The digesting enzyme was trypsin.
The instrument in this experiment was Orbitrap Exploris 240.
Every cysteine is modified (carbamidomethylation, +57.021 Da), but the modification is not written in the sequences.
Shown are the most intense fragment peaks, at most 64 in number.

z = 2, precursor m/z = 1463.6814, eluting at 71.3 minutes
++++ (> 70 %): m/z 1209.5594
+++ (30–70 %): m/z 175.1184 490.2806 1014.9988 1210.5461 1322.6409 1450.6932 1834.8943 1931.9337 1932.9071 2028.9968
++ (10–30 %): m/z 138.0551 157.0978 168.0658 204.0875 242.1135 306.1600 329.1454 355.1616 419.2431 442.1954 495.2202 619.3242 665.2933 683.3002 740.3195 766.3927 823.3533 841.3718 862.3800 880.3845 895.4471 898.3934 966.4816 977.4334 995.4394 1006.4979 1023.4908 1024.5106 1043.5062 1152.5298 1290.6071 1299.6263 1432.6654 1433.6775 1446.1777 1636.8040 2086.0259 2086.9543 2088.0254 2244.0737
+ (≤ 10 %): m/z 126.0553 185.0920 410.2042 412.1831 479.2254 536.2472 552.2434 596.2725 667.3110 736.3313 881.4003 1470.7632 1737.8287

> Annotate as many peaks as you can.
| m/z | ion |
|---|---|
| 175.1184 | y1 +R |
| 306.1600 | y2 +M |
| 419.2431 | y3 +L |
| 490.2806 | y4 +A |
| 619.3242 | y5 +E |
| 766.3927 | y6 +F |
| 895.4471 | y7 +E |
| 1023.4908 | y8 +Q |
| 1152.5298 | y9 +E |
| 1209.5594 | y10 +G |
| 1322.6409 | y11 +I |
| 1450.6932 | y12 +Q |
| 1636.8040 | y13 +W |
| 1737.8287 | y14 +T |
| 1834.8943 | y15 +P |
| 1931.9337 | y16 +P |
| 966.4816 | y16^2 |
| 2028.9968 | y17 +P |
| 1014.9988 | y17^2 |
| 2086.0259 | y18 +G |
| 1043.5062 | y18^2 |
| 2244.0737 | y20 +GT |
| 1299.6263 | y24^2 |
| 185.0920 | b2 +SP |
| 242.1135 | b3 +G |
| 329.1454 | b4 +S |
| 683.3002 | b8 |
| 740.3195 | b9 +G |
| 841.3718 | b10 +T |
| 898.3934 | b11 +G |
| 995.4394 | b12 +P |
| 1290.6071 | b15 +PPT |
| 1433.6775 | y12-NH3 |
| 1006.4979 | y17-NH3^2 |
| 479.2254 | b6-H2O |
| 536.2472 | b7-H2O |
| 665.2933 | b8-H2O |
| 823.3533 | b10-H2O |
| 880.3845 | b11-H2O |
| 977.4334 | b12-H2O |
| 157.0978 | a2 |
| 355.1616 | int. PAGE |
| 410.2042 | int. PGSPA |
| 412.1831 | int. PAGEG |

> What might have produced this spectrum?
SPGSPAGEGTGPPPTWQIGEQEFEALMR
ID confidence: almost certain, 99%

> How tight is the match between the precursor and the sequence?
Theory gives m/z 1463.6874; the error is then -4.1 ppm.

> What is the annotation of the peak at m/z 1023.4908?
Ion y8 is the peak at m/z 1023.4908: the last 8 residues (QEFEALMR), charge 1+.